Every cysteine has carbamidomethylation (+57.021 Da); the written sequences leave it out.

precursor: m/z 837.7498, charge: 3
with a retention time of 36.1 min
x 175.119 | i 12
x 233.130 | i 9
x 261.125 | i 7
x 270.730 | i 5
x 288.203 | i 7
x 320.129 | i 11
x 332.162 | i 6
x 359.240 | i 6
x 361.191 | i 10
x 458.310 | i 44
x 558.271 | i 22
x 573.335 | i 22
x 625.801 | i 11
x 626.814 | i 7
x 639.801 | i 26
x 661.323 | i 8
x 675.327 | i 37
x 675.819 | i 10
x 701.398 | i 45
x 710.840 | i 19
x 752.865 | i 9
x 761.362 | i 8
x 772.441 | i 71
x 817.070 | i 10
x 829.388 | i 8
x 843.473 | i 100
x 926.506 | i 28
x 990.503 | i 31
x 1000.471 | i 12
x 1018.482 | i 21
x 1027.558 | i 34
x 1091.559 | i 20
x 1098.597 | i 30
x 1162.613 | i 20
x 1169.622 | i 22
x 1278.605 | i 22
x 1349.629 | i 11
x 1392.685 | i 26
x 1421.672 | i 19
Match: VKTDRDESSPYAATM[Oxidation]AAQDVALR, near certain
Mods: oxidation on M15; Elemental formula: C104H171N31O39S; Monoisotopic mass: 2510.2071 Da; Bonds covered: 14 of 22; From protein: Small ribosomal subunit protein uS11 (rps14, Q54EG3); Residues: 63-85; Protein's organism: Dictyostelium discoideum; Neutral mass: 2510.228 Da; Residues the ladder does not order: V1-S9
Annotation: {"y1": 175.119, "internal-PY-28": 233.130, "internal-PY": 261.125, "y2": 288.203, "internal-ATM[Oxidation]": 320.129, "internal-PYA": 332.162, "y3": 359.240, "y4": 458.310, "b10^2": 558.271, "y5": 573.335, "b11^2": 639.801, "b12^2": 675.327, "y6": 701.398, "b13^2": 710.840, "b14^2": 761.362, "y7": 772.441, "y8": 843.473, "y9-64": 926.506, "y9": 990.503, "b9-18": 1000.471, "b9": 1018.482, "y10-64": 1027.558, "y10": 1091.559, "y11-64": 1098.597, "b11": 1278.605, "b12": 1349.629}

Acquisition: The sample was sourced from Dictyostelium discoideum. The protease here was trypsin. Instrument: Q Exactive; fragmentation: HCD.